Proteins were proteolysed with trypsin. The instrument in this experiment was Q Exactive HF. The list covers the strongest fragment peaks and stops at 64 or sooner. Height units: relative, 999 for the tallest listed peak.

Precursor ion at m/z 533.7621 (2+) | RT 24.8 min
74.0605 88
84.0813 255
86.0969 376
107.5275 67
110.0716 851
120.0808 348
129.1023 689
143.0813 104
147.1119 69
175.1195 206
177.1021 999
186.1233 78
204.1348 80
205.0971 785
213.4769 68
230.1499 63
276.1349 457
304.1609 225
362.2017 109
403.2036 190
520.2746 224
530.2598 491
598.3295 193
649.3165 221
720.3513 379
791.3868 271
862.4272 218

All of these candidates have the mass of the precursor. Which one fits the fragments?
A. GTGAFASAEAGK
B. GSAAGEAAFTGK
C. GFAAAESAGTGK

Option: C; peptide: GFAAAESAGTGK.

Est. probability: 0.99
Marked peaks: a2 = 177.1021, b2 = 205.0971, y1-H2O = 129.1023, b3 = 276.1349, y8 = 720.3513, Imm-F = 120.0808, y9 = 791.3868, Imm-K-NH3 = 84.0813, y6 = 520.2746, y7 = 649.3165, y10 = 862.4272, y4 = 362.2017, int. AA = 143.0813, Imm-T = 74.0605, y2 = 204.1348, y2-H2O = 186.1233, y1 = 147.1119